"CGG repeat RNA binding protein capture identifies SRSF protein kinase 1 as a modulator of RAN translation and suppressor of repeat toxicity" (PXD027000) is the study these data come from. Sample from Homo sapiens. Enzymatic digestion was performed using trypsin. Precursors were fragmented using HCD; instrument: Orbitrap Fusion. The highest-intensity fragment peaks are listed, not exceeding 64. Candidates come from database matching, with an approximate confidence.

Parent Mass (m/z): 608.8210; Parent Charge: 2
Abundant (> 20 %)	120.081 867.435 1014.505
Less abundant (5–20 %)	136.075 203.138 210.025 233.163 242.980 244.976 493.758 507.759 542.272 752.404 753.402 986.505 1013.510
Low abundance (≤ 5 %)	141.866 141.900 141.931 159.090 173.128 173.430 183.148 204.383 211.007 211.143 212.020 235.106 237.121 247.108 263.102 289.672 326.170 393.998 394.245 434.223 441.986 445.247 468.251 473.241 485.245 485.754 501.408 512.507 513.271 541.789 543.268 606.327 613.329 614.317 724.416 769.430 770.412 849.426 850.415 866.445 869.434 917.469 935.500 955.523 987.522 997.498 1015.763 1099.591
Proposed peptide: GGFNR[+10.0083]PLDFIA (prob. 98%)
Modifications: a heavy SILAC label on R5
Theoretical neutral mass: 1215.6276 Da
Mass error: -0.1 ppm
Explained intensity: 64%
Bond coverage: 5 of 10
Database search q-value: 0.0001
Protein match: U4/U6.U5 small nuclear ribonucleoprotein 27 kDa protein (SNRNP27, Q8WVK2)
Location: 145-155
Observed mass: 1215.627 Da
Annotated peaks:
F immonium	120.081
int PL-CO	183.148
y2	203.138
int PL	211.143
int DF-CO	235.106
int DF	263.102
int PLD	326.170
b8++	434.223
int PLDF	473.241
b9++	507.759
b5	542.272
a7	724.416
b7	752.404
b8-H2O	849.426
b8-NH3	850.415
b8	867.435
y8	955.523
a9	986.505
b9	1014.505